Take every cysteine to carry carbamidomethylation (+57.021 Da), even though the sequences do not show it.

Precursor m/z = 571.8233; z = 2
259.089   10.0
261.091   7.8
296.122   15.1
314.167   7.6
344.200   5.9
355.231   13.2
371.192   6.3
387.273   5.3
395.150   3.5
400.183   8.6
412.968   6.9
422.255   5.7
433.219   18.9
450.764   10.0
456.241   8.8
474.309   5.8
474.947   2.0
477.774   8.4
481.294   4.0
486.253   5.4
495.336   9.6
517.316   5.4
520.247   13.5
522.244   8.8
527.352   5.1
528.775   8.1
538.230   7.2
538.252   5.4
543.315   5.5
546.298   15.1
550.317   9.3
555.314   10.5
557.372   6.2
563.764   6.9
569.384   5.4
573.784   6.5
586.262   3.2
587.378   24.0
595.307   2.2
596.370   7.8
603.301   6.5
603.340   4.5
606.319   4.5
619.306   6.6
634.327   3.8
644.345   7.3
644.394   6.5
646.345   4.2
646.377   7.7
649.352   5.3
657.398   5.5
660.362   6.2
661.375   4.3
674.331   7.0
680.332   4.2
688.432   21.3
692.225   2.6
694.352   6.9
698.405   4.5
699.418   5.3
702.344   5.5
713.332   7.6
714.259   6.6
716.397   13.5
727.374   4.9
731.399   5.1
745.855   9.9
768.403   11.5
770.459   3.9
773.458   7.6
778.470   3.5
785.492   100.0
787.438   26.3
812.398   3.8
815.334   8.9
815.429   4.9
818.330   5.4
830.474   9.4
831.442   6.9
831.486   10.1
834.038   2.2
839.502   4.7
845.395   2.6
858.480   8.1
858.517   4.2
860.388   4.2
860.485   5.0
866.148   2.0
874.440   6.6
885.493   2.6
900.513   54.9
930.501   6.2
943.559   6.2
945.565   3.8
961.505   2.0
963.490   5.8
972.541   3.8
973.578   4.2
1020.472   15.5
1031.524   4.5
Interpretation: EIDPTLSVLR
Estimated confidence: 99%
Molecular formula: C50H87N13O17
Monoisotopic mass: 1141.6343 Da
Precursor mass error: -2.0 ppm
Intensity explained: 27%
Precursor neutral mass: 1141.632 Da
Labelled peaks: y3+ 387.273, y8++ 450.764, y4+ 474.309, b5-H2O+ 538.252, y5-H2O+ 569.384, y5+ 587.378, y6+ 688.432, y7+ 785.492, y8+ 900.513
Further peaks fit a co-eluting peptide: AELGISDGLLR/2 at m/z 572.32, with b4+ 371.192, y7+ 773.458, y8+ 830.474, y9+ 943.559

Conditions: The biological source of the sample is Brucella abortus. Conditions of this sample: material: cell lysate; extract: Strep-tag affinity pull-down of MpcA (MagStrep XT beads). Peptides were generated by digestion with trypsin. Note that the instrument was timsTOF Pro.